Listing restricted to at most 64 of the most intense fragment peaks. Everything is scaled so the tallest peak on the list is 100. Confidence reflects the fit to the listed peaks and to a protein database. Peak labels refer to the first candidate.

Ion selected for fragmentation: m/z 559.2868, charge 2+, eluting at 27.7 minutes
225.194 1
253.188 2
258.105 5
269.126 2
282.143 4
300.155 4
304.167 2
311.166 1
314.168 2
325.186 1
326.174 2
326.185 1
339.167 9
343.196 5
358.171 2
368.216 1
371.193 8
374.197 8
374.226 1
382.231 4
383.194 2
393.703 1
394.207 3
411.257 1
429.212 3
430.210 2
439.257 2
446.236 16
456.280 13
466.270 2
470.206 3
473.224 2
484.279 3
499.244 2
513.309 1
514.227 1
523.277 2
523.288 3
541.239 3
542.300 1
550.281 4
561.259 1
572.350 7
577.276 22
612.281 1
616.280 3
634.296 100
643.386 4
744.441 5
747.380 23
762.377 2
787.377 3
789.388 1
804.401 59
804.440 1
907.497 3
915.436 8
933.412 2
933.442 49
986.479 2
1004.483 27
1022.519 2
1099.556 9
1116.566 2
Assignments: 446.236 -> y4; 577.276 -> y5 +M; 634.296 -> y6 +G; 747.380 -> y7 +L; 374.197 -> y7 2+; 804.401 -> y8 +G; 933.442 -> y9 +E; 1004.483 -> y10 +A; 314.168 -> b3 +LAE; 371.193 -> b4 +G; 484.279 -> b5 +L; 358.171 -> y3-NH3; 429.212 -> y4-NH3; 616.280 -> y6-H2O; 787.377 -> y8-NH3; 393.703 -> y8-H2O 2+; 915.436 -> y9-H2O; 986.479 -> y10-H2O; 466.270 -> b5-H2O; 523.288 -> b6-H2O; 343.196 -> a4; 456.280 -> a5; 550.281 -> precursor-H2O 2+; 282.143 -> int EGL-H2O; 300.155 -> int EGL
Likeliest peptide: LAEGLGMAAER
Estimated confidence: 99%
Modifications: none | Molecular formula: C46H80N14O16S | Monoisotopic mass: 1116.5597 Da | Mass error: -0.6 ppm | Intensity explained: 79% | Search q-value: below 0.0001 | From protein: Acetolactate synthase (CCNA_00397, A0A0H3C5S6) | Position in protein: 475-485

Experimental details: Taxon: Caulobacter vibrioides NA1000. The sample: strain: NA1000; material: whole cells. The sample was digested using trypsin. Source instrument: timsTOF Pro.